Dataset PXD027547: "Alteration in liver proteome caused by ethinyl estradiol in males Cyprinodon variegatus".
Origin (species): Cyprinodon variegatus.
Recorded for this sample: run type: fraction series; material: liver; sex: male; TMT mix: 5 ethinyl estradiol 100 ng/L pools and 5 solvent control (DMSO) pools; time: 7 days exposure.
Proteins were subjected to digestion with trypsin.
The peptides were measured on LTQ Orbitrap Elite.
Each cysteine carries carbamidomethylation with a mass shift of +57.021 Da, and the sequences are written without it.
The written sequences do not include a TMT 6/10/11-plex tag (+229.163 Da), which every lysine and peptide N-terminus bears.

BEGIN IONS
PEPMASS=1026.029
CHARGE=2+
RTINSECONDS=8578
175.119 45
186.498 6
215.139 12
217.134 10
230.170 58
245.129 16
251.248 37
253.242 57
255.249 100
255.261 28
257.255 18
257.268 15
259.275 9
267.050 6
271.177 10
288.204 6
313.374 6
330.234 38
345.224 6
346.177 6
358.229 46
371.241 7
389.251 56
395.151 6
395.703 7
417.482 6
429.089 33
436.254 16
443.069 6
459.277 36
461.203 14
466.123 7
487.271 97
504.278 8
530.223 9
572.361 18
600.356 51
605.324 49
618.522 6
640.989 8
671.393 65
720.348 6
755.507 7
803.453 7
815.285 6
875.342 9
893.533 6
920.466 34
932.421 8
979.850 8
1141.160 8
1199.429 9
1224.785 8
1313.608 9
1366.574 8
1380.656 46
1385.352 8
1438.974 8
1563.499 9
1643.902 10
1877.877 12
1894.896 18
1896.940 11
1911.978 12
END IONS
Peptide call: QELAPFTDSLDTDTLR
Estimated confidence: 0.99
Formula: C86[13C]4H144N21[15N]O32
Theoretical neutral mass: 2050.0422 Da
Intensity explained: 56%
Bonds covered: 11 of 15
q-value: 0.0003
Protein: Apolipoprotein A-I-like (A0A3Q2G1M8)
Residues: 138-153
Species: Cyprinodon variegatus
Measured neutral mass: 2050.043 Da
Residues whose order the peaks leave open: P5-D8, S9-L10
Peak labels: [(175.119, "y1"), (215.139, "internal TL"), (217.134, "internal PF-CO"), (230.170, "intact tag"), (245.129, "internal PF"), (271.177, "y2-NH3"), (288.204, "y2"), (330.234, "a1"), (346.177, "internal PFT"), (358.229, "b1"), (371.241, "y3-H2O"), (389.251, "y3"), (459.277, "a2"), (461.203, "internal PFTD"), (487.271, "b2"), (504.278, "y4"), (572.361, "a3"), (600.356, "b3"), (605.324, "y5"), (671.393, "b4"), (720.348, "y6"), (920.466, "y8"), (1380.656, "y12")]